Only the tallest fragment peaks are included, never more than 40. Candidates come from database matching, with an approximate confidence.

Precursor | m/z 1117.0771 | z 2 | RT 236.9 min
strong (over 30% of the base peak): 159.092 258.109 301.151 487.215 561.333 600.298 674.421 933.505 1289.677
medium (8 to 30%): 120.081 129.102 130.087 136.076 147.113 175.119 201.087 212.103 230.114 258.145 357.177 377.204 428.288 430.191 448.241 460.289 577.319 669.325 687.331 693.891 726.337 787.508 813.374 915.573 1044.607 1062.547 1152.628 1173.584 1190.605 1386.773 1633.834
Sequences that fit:
* (carb)-SVAEGLSGSLVQEPFQLATEK (confidence 99%)
Modified residues: carbamylation on the N-terminus | Precursor error: +5.5 ppm | Intensity explained: 66% | Bond coverage: 13 of 20 | Source protein: Targeting protein for Xklp2 (TPX2, Q9ULW0) | Location: 646-666 | Species: Homo sapiens | Residues the ladder does not order: S1-V2, G8-L10, P14-L17, T19-E20
Fragment matches: 120.08 (imm. F), 129.10 (y(1)-H2O), 130.09 (y(1)-NH3), 147.11 (y(1)), 201.09 (int AE), 212.10 (b(2)-H2O), 230.11 (b(2)), 258.11 (int QE), 258.15 (y(2)-H2O), 301.15 (b(3)), 357.18 (int VQE), 377.20 (y(3)), 430.19 (b(4)), 448.24 (y(4)), 487.22 (b(5)), 600.30 (b(6)), 669.33 (b(7)-H2O), 687.33 (b(7)), 726.34 (b(8)-H2O), 813.37 (b(9)-H2O), 933.51 (y(8)), 1062.55 (y(9)), 1173.58 (y(10)-NH3), 1190.61 (y(10)), 1289.68 (y(11)), 1633.83 (y(15))

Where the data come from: The sample was taken from Homo sapiens. Conditions of this sample: material: cell line; strain: SNU119. Digestion protease: trypsin. Method used for fragmentation: HCD.